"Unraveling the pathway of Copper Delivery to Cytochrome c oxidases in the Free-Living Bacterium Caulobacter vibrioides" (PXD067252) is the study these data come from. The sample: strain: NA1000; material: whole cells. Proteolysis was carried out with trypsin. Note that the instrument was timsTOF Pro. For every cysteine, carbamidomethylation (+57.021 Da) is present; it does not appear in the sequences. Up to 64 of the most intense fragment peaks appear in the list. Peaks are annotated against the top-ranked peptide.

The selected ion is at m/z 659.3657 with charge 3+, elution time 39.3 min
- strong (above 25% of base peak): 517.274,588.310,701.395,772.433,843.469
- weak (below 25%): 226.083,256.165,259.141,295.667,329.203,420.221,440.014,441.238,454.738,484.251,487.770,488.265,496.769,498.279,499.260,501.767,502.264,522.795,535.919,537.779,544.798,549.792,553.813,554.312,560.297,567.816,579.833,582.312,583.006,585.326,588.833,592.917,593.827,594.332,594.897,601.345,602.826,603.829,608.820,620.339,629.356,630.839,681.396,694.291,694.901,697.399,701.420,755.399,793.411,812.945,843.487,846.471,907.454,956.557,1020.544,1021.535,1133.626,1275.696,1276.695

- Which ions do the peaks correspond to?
  420.221 y4
517.274 y5
259.141 y5++
588.310 y6
701.395 y7
772.433 y8
843.469 y9
956.557 y10
793.411 b7
907.454 b8
1020.544 b9
1133.626 b10
1275.696 b12
694.901 b13++
499.260 y5-H2O
755.399 y8-NH3
501.767 b9-H2O++
502.264 b9-NH3++
593.827 b11-H2O++
256.165 int IAA
1276.695 b12 M+1

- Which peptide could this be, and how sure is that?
  LKGTYTENLIAAIAPSTGR
Estimated confidence: very high

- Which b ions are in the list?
  b7, b8, b9, b10, b12 and b13.